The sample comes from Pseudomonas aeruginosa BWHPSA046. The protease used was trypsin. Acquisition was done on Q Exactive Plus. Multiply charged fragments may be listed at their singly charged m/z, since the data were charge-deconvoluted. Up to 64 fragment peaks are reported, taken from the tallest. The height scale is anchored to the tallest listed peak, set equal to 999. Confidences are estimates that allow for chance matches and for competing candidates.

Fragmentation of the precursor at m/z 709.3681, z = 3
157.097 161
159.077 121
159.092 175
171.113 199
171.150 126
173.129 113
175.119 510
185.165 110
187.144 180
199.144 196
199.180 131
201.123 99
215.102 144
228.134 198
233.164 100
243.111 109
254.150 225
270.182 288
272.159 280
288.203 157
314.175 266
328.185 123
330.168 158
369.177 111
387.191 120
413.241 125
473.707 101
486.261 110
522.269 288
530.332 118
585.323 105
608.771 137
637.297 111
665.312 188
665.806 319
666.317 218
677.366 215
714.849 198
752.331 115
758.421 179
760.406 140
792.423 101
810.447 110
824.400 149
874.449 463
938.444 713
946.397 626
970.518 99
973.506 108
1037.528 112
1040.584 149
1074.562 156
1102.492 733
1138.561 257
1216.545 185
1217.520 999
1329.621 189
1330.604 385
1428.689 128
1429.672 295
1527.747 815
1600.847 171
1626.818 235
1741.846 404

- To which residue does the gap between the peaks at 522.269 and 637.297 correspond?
  The spacing of 115.028 matches aspartate (D), whose residue mass is 115.027.

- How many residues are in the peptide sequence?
  A total of 20 residues.

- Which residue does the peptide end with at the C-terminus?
  Arginine, R.

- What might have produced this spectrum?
  IGTLDVVVLNGVGHDDFAER
Certainty: 99%

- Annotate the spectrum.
  171.113 -> b2+; 175.119 -> y1+; 254.150 -> b3-H2O+; 272.159 -> b3+; 328.185 -> int(LDV); 330.168 -> int(TLD); 413.241 -> int(DVVV); 473.707 -> y8++; 522.269 -> y4+; 608.771 -> y11++; 637.297 -> y5+; 665.312 -> y12++; 714.849 -> y13++; 752.331 -> y6+; 946.397 -> y8+; 1102.492 -> y10+; 1216.545 -> y11+; 1329.621 -> y12+; 1428.689 -> y13+; 1527.747 -> y14+; 1626.818 -> y15+; 1741.846 -> y16+

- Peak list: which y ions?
  y1, y4, y5, y6, y8, y10, y11, y12, y13, y14, y15 and y16.

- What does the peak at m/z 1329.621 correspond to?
  The ion y12+ accounts for m/z 1329.621: the last 12 residues (LNGVGHDDFAER), charge 1+.

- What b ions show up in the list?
  b2 and b3.